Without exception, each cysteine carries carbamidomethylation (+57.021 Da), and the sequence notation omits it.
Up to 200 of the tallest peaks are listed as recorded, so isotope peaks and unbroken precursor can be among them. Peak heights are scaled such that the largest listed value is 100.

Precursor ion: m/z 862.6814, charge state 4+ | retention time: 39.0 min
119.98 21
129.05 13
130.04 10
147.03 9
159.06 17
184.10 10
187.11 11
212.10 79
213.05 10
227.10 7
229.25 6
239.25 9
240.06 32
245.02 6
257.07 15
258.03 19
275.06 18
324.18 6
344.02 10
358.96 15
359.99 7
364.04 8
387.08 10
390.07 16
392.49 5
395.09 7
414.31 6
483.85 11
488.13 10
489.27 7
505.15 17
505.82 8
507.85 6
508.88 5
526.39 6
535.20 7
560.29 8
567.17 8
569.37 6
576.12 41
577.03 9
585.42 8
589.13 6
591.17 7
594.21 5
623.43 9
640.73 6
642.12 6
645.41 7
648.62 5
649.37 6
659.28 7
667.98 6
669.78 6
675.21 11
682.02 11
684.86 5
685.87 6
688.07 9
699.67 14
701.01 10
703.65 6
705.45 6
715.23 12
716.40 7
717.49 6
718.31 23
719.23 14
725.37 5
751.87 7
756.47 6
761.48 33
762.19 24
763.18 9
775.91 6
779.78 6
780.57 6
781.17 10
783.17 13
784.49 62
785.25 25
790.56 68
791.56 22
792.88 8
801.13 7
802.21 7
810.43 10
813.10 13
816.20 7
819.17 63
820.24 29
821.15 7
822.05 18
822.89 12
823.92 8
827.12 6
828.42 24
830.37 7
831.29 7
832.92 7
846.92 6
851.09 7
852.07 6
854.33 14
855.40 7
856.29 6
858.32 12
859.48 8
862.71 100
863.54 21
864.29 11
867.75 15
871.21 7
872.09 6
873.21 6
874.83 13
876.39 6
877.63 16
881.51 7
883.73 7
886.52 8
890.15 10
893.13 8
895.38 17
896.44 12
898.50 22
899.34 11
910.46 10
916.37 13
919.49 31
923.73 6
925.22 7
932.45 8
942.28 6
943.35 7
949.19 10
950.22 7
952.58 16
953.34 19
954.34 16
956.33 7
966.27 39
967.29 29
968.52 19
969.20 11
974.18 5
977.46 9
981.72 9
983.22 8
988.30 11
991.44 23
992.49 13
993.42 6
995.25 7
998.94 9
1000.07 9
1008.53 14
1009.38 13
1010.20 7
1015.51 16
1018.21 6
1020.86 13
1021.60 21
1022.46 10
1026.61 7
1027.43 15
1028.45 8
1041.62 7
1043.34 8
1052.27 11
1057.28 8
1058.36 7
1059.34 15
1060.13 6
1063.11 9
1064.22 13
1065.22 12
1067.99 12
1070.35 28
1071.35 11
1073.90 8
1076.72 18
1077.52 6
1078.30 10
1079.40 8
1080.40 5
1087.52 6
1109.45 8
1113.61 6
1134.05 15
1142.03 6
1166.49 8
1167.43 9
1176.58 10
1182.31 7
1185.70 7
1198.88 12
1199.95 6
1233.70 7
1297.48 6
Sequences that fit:
  KKSPNLNANAVCDTM(ox)AVTAM(ox)IQSHLPEAYLK, probability 45%
Measured neutral mass: 3446.696 Da
Ions assigned: 129.05 y1-H2O+ or b2++; 147.03 y1+; 229.25 a2+; 257.07 b2+; 623.43 y5+; 649.37 b12++; 966.27 b18++; 1185.70 y10+

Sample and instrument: The study covers Drosophila melanogaster and Homo sapiens. The sample: strain: S2. Digestion protease: trypsin. Instrument: Orbitrap Fusion. MS2 resolution: low (0.5 m/z tolerance).